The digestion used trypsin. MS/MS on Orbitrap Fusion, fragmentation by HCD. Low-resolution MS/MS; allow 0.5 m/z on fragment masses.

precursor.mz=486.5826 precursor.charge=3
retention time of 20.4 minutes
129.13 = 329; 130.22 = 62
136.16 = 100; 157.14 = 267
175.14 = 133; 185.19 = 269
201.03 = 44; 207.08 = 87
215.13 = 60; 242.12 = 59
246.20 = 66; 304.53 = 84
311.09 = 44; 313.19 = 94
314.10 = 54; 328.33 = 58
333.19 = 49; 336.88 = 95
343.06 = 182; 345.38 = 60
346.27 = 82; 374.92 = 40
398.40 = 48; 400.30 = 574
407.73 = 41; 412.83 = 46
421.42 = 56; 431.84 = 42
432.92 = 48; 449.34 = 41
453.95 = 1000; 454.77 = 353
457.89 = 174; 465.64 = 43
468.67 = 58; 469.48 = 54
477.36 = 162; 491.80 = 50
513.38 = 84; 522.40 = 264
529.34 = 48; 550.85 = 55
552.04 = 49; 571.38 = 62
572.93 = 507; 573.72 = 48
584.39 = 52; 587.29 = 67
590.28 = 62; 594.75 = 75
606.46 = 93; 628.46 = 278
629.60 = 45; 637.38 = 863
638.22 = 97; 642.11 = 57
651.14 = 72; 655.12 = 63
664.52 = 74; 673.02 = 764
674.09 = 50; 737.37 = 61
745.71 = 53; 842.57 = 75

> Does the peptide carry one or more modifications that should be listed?
No, none to report.

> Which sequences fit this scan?
LAETEDNPVRGTR
Estimated confidence: near certain, 99%

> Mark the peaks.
{"175.14": "y1", "333.19": "y3", "400.30": "y7(2+)", "457.89": "y8(2+)", "522.40": "y9(2+)", "572.93": "y10(2+)", "637.38": "y11(2+)", "673.02": "y12(2+)", "185.19": "b2", "571.38": "y5-17", "513.38": "y9-18(2+)", "628.46": "y11-18(2+)", "157.14": "a2 or y1-18"}

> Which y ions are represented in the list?
y1, y3, y7, y8, y9, y10, y11 and y12.

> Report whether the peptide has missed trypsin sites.
missed=1; after R10.

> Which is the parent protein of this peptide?
NUDIX domain-containing protein (BK022_14200, A0A1S1NZJ9), residues 122 to 134 (not unique: other genes encoding it, 1).